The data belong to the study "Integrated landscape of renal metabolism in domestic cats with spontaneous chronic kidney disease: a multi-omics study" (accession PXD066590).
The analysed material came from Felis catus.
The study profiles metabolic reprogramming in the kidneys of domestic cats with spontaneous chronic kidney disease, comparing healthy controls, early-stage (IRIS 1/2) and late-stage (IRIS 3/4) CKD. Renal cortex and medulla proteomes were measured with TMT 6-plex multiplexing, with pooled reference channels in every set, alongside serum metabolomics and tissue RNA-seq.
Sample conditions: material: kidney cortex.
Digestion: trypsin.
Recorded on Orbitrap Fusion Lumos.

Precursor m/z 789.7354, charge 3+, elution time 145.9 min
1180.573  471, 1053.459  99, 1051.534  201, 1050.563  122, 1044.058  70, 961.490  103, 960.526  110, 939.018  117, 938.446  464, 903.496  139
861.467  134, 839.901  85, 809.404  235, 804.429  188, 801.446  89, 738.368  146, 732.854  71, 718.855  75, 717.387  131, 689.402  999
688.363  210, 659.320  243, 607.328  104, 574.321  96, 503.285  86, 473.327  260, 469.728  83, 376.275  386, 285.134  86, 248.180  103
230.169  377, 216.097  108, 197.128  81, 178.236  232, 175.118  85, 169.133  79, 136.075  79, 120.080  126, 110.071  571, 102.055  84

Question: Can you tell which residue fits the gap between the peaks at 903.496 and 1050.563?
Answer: The separation is 147.067, consistent with phenylalanine (F) at residue mass 147.068.

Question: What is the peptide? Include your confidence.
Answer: [TMT6plex]-EFTMAEIEHFVDPSEK[TMT6plex] 99%

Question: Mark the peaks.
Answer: 102.055: Imm-E | 110.071: Imm-H | 120.080: Imm-F | 230.169: whole tag | 285.134: internal HF | 376.275: y1 | 607.328: b3 | 659.320: b9 2+ | 689.402: y4 | 732.854: b10 2+ | 738.368: b4 | 804.429: y5 | 809.404: b5 | 839.901: b12 2+ | 903.496: y6 | 938.446: b6 | 1050.563: y7 | 1051.534: b7 | 1180.573: b8

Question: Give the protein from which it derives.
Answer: Glycine--tRNA ligase (A0ABI7YAH7), residues 453 to 468 (not unique: other genes encoding it, 2).

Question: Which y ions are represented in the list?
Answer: y1, y4, y5, y6 and y7.

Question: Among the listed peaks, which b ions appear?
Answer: b3, b4, b5, b6, b7, b8, b9, b10 and b12.

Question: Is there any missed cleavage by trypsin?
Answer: None.